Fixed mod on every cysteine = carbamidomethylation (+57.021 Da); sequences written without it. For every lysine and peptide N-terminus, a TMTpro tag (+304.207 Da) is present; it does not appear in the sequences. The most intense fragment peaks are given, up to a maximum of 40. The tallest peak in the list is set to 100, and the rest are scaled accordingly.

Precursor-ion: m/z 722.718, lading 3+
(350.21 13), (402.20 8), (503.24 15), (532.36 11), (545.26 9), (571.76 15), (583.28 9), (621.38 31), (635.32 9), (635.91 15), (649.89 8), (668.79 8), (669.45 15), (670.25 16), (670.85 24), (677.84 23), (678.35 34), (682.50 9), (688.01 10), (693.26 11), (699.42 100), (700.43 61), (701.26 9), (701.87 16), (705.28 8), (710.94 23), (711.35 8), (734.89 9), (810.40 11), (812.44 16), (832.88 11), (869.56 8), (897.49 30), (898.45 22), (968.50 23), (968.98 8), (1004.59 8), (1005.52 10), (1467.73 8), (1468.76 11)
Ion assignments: 402.20 y4; 503.24 y5 +T; 699.42 y7 +PV; 350.21 y7 2+; 812.44 y8 +L; 869.56 y9 +G; 635.32 y13 2+; 532.36 b2 +VQ; 810.40 b4 +YD; 897.49 b5 +S; 677.84 b10 2+; 1467.73 b11 +L; 832.88 b13 2+ +PV; 968.50 b16 2+ +TGI; 668.79 b10-H2O 2+; 898.45 b5 isotope
Suggested sequence: VQYDSPTSDGLPVTGIGR (fairly confident)
Modifications: only the fixed ones
Molecular formula: C88[13C]7H153N23[15N]2O32
Calculated mass: 2165.1289 Da
Bond coverage: 9 of 17
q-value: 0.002
Measured neutral mass: 2165.132 Da
Cleavage: one end was not made by the enzyme
Residues the ladder does not order: V1-Q2, Y3-D4, P6-D9, P12-V13, G15-I16, G17-R18

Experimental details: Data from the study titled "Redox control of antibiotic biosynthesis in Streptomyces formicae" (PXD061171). Sampled organism(s): Streptomyces formicae. The sample: material: whole-cell biomass; medium: SFM agar; time: 5 days growth. Peptides were generated by digestion with trypsin. Acquired on Orbitrap Eclipse with CID. Low-resolution MS/MS; allow 0.5 m/z on fragment masses.